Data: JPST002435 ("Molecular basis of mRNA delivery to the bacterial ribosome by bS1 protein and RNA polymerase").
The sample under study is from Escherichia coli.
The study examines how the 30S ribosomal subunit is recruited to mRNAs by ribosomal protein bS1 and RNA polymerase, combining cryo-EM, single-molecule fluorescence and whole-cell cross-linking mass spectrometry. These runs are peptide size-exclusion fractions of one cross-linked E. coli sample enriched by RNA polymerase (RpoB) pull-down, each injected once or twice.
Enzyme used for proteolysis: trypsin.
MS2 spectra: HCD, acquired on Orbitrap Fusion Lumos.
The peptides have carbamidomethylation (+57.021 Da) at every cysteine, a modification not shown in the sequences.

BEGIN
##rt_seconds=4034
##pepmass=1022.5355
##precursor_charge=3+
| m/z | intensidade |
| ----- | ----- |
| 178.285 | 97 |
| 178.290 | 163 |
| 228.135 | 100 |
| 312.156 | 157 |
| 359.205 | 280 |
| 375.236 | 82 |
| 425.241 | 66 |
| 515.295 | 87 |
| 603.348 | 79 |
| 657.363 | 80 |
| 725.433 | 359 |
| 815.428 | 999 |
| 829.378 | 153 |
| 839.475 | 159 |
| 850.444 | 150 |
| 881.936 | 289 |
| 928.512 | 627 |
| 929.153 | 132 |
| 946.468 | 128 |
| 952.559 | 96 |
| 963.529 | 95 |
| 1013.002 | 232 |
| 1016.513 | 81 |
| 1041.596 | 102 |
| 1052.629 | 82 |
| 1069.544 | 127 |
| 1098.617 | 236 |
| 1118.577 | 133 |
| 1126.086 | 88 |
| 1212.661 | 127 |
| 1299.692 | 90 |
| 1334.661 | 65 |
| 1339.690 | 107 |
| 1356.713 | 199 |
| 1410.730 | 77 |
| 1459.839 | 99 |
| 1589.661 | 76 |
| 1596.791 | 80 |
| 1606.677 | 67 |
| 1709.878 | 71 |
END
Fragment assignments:
815.428 y(7)
928.512 y(8)
1098.617 y(10)
1356.713 y(13)
312.156 int(PDV)
1212.661 y(11)
1339.690 b(13)
1041.596 y(9)
1299.692 y(12)
375.236 y(3)
657.363 b(6)
1596.791 b(16)
603.348 y(5)
1410.730 b(14)
1709.878 b(17)
425.241 int(LPDV)
Putative peptide: YVPPLSPIQSAADAGELGSNGILPDVESLR
How sure: probable, 90%
Elemental formula: C135H217N35O46
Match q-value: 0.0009
Source protein: Respiratory nitrate reductase 1 beta chain (narH, P11349)
Protein's organism: Escherichia coli
Measured neutral mass: 3064.585 Da
Peptide ends: one end was not made by the enzyme
Order taken from the database: Y1-S6, P7-D13, G15-E16, P24-D25, V26-E27, S28-R30